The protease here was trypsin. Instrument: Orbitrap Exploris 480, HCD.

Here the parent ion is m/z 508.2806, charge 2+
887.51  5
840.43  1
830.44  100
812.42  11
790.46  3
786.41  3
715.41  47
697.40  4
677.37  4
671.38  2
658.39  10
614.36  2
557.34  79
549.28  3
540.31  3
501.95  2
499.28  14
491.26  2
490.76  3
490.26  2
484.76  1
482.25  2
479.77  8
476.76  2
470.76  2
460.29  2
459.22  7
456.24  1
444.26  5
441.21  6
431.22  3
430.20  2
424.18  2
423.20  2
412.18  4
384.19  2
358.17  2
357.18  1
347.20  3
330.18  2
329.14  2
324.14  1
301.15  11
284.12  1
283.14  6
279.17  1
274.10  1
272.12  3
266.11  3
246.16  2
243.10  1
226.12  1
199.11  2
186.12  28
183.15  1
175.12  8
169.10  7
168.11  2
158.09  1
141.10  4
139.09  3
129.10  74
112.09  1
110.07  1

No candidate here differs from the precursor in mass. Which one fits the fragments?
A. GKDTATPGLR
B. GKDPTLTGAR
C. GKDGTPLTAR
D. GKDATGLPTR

Answer: C
Matched b and y ions: 7 for A, 7 for B, 14 for C and 6 for D.

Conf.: almost certain
Ions assigned:
| m/z | ion |
|---|---|
| 112.09 | R-NH3 immonium |
| 158.09 | y1-NH3 |
| 168.11 | b2-H2O |
| 169.10 | b2-NH3 |
| 175.12 | y1 |
| 186.12 | b2 |
| 199.11 | int(TP) |
| 246.16 | y2 |
| 274.10 | int(DGT) |
| 279.17 | y5++ |
| 283.14 | b3-H2O |
| 284.12 | b3-NH3 |
| 301.15 | b3 |
| 330.18 | y3-NH3 |
| 347.20 | y3 |
| 358.17 | b4 |
| 431.22 | a5 |
| 441.21 | b5-H2O |
| 459.22 | b5 |
| 460.29 | y4 |
| 470.76 | y9-H2O++ |
| 479.77 | y9++ |
| 499.28 | p-H2O++ |
| 540.31 | y5-NH3 |
| 557.34 | y5 |
| 658.39 | y6 |
| 697.40 | y7-H2O |
| 715.41 | y7 |
| 812.42 | y8-H2O |
| 830.44 | y8 |